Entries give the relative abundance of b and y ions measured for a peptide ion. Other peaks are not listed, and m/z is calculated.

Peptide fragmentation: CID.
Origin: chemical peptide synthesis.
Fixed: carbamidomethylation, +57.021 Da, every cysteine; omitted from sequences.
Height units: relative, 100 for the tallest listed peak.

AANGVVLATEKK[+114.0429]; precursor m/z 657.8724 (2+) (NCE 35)
<pre>
peak 257.124 3 <b3>
peak 261.156 15 <y1>
peak 314.146 5 <b4>
peak 389.251 16 <y2>
peak 402.235 1 <y6 2+>
peak 413.214 16 <b5>
peak 451.769 1 <y7 2+>
peak 501.303 3 <y8 2+>
peak 512.283 23 <b6>
peak 518.293 20 <y3>
peak 527.798 7 <b11 2+>
peak 529.814 9 <y9 2+>
peak 586.835 16 <y10 2+>
peak 619.341 65 <y4>
peak 622.354 7 <y11 2+>
peak 625.367 39 <b7>
peak 690.378 69 <y5>
peak 696.404 16 <b8>
peak 797.452 8 <b9>
peak 803.462 84 <y6>
peak 902.531 100 <y7>
peak 926.494 7 <b10>
peak 1001.599 6 <y8>
peak 1054.589 6 <b11>
peak 1058.620 7 <y9>
</pre>

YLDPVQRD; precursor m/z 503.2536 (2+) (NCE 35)
<pre>
peak 277.155 37 <b2>
peak 290.146 5 <y2>
peak 307.666 3 <y5 2+>
peak 365.180 17 <y6 2+>
peak 392.182 50 <b3>
peak 418.204 6 <y3>
peak 421.722 6 <y7 2+>
peak 436.735 10 <b7 2+>
peak 489.234 2 <b4>
peak 517.273 3 <y4>
peak 588.303 3 <b5>
peak 614.326 82 <y5>
peak 716.361 3 <b6>
peak 729.353 100 <y6>
peak 842.437 2 <y7>
</pre>

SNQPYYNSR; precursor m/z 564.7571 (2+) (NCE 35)
<pre>
peak 202.082 8 <b2>
peak 262.151 7 <y2>
peak 330.141 21 <b3>
peak 351.664 3 <y5 2+>
peak 376.194 10 <y3>
peak 400.190 3 <y6 2+>
peak 427.194 5 <b4>
peak 464.220 31 <y7 2+>
peak 521.241 7 <y8 2+>
peak 539.257 10 <y4>
peak 590.257 3 <b5>
peak 702.321 9 <y5>
peak 753.320 4 <b6>
peak 799.373 100 <y6>
peak 867.363 7 <b7>
peak 927.432 6 <y7>
peak 954.395 2 <b8>
</pre>

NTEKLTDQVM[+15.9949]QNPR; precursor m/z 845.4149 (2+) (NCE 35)
<pre>
peak 272.172 8 <y2>
peak 345.140 4 <b3>
peak 386.215 6 <y3>
peak 473.235 4 <b4>
peak 514.273 10 <y4>
peak 515.264 4 <b9 2+>
peak 586.320 20 <b5>
peak 609.301 2 <y10 2+>
peak 661.309 22 <y5>
peak 673.348 18 <y11 2+>
peak 687.367 26 <b6>
peak 737.870 20 <y12 2+>
peak 758.359 100 <b13 2+>
peak 760.377 20 <y6>
peak 788.393 10 <y13 2+>
peak 802.394 100 <b7>
peak 888.436 96 <y7>
peak 1003.463 26 <y8>
peak 1029.521 8 <b9>
peak 1104.510 48 <y9>
peak 1176.557 2 <b10>
peak 1217.594 36 <y10>
peak 1304.615 2 <b11>
peak 1345.689 6 <y11>
peak 1418.658 8 <b12>
</pre>